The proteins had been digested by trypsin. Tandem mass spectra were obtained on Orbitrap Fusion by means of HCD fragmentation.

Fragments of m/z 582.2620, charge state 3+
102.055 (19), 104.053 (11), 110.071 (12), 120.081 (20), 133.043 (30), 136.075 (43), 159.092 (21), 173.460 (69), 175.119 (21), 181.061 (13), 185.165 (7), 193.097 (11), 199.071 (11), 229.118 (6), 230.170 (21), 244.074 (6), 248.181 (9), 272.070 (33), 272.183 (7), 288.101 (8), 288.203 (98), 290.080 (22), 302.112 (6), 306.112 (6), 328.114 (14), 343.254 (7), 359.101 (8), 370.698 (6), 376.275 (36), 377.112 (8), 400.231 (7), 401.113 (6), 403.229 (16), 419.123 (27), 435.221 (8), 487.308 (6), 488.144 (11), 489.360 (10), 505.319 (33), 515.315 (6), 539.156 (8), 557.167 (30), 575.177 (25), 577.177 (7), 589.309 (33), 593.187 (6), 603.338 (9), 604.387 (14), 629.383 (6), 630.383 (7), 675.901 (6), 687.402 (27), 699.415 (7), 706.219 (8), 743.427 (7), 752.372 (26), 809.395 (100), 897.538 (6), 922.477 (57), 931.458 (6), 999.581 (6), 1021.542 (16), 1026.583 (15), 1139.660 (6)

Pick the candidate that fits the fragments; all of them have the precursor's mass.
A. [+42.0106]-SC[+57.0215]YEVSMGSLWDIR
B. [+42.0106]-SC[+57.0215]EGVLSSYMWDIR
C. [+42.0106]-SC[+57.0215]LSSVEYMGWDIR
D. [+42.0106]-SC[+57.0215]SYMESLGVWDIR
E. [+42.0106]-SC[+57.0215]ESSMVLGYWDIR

E ([+42.0106]-SC[+57.0215]ESSMVLGYWDIR). b and y ions matched in the spectrum: 5 for A, 6 for B, 5 for C, 6 for D and 11 for E.

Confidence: firm
Annotation: 102.055: a1, 104.053: imm M, 133.043: imm C(cam), 136.075: imm Y, 159.092: imm W, 175.119: y1, 229.118: int(DI), 272.070: b2-H2O, 288.101: int(SSM-H2O), 288.203: y2, 290.080: b2, 302.112: int(WD), 306.112: int(SSM), 359.101: int(C[+57.0215]ES-H2O), 377.112: int(C[+57.0215]ES), 401.113: b3-H2O, 403.229: y3, 419.123: b3, 488.144: b4-H2O, 575.177: b5-H2O, 589.309: y4, 593.187: b5, 706.219: b6-H2O, 752.372: y5, 809.395: y6, 922.477: y7, 1021.542: y8